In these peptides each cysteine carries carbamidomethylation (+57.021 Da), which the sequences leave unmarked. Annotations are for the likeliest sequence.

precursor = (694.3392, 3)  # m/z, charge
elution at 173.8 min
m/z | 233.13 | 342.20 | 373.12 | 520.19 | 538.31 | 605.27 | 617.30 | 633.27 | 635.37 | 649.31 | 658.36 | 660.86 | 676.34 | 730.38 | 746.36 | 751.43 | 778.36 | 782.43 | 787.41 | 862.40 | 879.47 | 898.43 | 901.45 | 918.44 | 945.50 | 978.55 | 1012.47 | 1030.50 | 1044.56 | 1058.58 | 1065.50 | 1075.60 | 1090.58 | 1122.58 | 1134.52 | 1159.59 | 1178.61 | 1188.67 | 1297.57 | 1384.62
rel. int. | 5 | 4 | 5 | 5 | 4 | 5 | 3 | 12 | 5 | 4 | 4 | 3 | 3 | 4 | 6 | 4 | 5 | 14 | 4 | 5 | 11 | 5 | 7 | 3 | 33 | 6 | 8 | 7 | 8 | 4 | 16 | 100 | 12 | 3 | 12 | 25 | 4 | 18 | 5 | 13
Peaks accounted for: {"y(5)": 617.30, "y(10)²⁺": 649.31, "y(6)": 730.38, "y(15)²⁺": 898.43, "y(9)": 1134.52, "y(10)": 1297.57, "y(11)": 1384.62}
Assignment: VSVPSNLSYGEW[+31.9898]LHGFEK 0.40 / other 0.60

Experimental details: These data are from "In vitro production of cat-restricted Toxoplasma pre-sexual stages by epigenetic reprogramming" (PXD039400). The study covers Homo sapiens and Toxoplasma gondii RH. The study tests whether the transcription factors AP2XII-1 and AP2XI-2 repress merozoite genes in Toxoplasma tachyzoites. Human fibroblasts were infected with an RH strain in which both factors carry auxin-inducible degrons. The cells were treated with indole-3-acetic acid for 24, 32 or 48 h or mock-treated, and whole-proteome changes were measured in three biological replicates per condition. Infected human fibroblasts were lysed in cell lysis buffer. Proteins were stacked on a NuPAGE gel and digested in-gel with trypsin. NanoLC-MS/MS used a 200 cm µPAC column, a 360-min gradient and a Q Exactive HF. The sample: strain: RH AP2XII-1 mAID / AP2XI-2 mAID; material: infected human foreskin fibroblast cells; genotype: AP2XII-1 and AP2XI-2 conditional double knockdown (auxin-inducible degron); treatment: indole-3-acetic acid (AP2 depletion); time: 48 h; medium: DMEM with 10% fetal bovine serum. Proteins were subjected to digestion with trypsin. Spectra from Q Exactive HF.